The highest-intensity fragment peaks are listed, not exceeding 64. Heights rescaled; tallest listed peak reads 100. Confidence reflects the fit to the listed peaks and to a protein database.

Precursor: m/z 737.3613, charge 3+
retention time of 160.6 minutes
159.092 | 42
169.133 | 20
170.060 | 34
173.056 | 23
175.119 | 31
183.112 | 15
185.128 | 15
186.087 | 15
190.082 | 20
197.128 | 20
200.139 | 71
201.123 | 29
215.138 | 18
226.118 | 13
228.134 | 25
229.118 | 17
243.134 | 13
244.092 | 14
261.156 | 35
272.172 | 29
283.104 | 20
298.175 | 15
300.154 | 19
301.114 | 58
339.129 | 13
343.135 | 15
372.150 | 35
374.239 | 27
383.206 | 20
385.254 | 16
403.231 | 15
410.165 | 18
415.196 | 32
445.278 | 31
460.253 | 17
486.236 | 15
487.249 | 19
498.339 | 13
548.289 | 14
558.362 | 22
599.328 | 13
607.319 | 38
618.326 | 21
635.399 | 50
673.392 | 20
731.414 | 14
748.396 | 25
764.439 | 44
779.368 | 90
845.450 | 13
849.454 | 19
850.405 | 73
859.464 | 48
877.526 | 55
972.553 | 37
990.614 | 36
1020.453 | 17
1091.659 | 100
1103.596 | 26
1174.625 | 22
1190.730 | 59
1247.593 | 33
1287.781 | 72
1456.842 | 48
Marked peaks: 403.231 y4 | 460.253 y5 +G | 607.319 y6 +F | 779.368 y8 +GD | 850.405 y9 +A | 228.134 b2 +NI | 618.326 b5 +DKF | 731.414 b6 +I | 845.450 b7 +N | 1247.593 b11 | 201.123 y2-NH3 | 200.139 a2 | 244.092 int(AGD) | 300.154 int(DLA)
Candidate sequences: {"NIDKFINEASDLAGDFGNAAK": "99%"}
Calculated monoisotopic mass: 2209.0651 Da
Precursor error: -1.4 ppm
Matched intensity: 25%
Bond coverage: 10 of 20
Protein: Receptor expression-enhancing protein (A0A3Q0KJR0)
Location: 153-173
Organism: Schistosoma mansoni
Observed mass: 2209.062 Da
Residues whose order the peaks leave open: N1-I2, D3-F5, E8-D11, G14-D15, N18-K21

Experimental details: organism=Schistosoma mansoni. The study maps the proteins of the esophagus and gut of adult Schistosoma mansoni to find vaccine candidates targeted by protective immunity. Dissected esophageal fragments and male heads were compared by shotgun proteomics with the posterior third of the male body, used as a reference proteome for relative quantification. Proteolytic enzyme: trypsin.